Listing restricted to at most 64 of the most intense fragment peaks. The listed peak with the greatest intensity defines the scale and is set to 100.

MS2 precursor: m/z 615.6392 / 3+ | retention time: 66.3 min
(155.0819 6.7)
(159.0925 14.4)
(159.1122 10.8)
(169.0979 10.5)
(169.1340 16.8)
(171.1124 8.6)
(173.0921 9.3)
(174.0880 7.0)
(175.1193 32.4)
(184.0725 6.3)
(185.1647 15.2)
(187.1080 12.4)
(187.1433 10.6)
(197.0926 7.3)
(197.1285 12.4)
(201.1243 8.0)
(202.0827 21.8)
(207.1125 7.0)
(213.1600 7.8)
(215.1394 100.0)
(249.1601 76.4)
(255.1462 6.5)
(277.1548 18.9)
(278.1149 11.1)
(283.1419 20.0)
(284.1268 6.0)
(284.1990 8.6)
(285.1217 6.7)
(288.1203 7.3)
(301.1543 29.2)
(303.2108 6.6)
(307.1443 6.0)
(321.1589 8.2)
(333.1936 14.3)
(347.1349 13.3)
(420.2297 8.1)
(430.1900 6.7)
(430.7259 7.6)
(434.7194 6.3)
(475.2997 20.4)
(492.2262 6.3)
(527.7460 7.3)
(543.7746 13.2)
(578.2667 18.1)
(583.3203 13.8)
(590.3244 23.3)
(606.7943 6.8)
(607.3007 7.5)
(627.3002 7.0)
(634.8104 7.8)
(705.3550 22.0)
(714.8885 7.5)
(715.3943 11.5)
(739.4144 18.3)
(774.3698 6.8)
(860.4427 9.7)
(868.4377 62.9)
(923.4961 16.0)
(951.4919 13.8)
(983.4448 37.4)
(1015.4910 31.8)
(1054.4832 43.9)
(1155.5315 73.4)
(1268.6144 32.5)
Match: LYNSVITADYDDATKR
Posterior probability: 99%
Other contenders: none
Modified residues: none
Monoisotopic mass: 1843.8952 Da
Precursor mass error: +0.3 ppm
Bonds covered: 10 of 15
Order taken from the database: L1-Y2, N3-V5, D9-Y10, A13-T14
Labelled peaks: 175.1193: y1, 249.1601: a2, 277.1548: b2, 288.1203: int(TAD), 303.2108: y2, 475.2997: y4, 492.2262: y8++, 527.7460: y9++, 578.2667: y10++, 590.3244: y5, 634.8104: y11++, 705.3550: y6, 983.4448: y8, 1054.4832: y9, 1155.5315: y10, 1268.6144: y11

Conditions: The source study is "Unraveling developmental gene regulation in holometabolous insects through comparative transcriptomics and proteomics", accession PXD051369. Organism(s): Bombyx mori. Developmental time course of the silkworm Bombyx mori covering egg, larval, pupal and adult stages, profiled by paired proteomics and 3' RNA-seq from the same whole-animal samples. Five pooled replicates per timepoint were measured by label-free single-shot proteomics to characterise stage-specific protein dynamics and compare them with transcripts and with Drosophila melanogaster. Sample conditions: material: whole animal; time: pupa, day 3 post-pupation; stage: pupa. The proteins were cleaved with trypsin. For these measurements the instrument was Orbitrap Exploris 480 and fragmentation was done by HCD.